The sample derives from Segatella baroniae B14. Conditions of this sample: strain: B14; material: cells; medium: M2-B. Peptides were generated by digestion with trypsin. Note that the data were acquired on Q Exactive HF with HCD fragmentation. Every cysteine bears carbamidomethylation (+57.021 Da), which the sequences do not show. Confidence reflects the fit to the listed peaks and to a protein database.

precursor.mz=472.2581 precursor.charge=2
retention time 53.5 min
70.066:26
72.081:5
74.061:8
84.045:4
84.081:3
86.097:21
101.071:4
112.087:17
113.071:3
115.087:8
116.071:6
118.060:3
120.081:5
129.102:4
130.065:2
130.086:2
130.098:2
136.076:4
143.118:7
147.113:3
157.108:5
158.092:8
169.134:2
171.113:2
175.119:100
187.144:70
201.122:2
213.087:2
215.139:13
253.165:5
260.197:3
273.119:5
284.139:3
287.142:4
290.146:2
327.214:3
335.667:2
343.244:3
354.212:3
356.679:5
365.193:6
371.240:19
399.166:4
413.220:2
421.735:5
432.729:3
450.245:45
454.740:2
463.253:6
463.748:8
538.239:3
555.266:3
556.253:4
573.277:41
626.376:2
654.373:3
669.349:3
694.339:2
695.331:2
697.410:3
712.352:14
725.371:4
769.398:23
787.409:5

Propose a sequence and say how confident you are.
TIRPWDR
Confidence: probable, 95%
Alternative assignments: none

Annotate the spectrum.
70.066 [imm P], 74.061 [a1], 86.097 [imm L/I], 112.087 [imm R-NH3], 157.108 [y1-H2O], 158.092 [y1-NH3], 175.119 [y1], 187.144 [a2], 215.139 [b2], 273.119 [y2-NH3], 284.139 [internal PW], 287.142 [y4(2+)], 290.146 [y2], 343.244 [a3], 354.212 [b3-NH3], 356.679 [y5-NH3(2+)], 365.193 [y5(2+)], 371.240 [b3], 399.166 [internal PWD], 413.220 [y6-NH3(2+)], 421.735 [y6(2+)], 463.253 [precursor-H2O(2+)], 463.748 [precursor-NH3(2+)], 555.266 [y4-H2O], 556.253 [y4-NH3], 573.277 [y4], 626.376 [a5], 654.373 [b5], 712.352 [y5-NH3], 769.398 [b6]

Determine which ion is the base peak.
The signal at m/z 175.119 corresponds to y1, namely the last residue (R), charge 1+.

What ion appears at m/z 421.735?
That peak, m/z 421.735, is y6(2+): the last 6 residues (IRPWDR), charge 2+.

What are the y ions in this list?
y1, y2, y4, y5 and y6.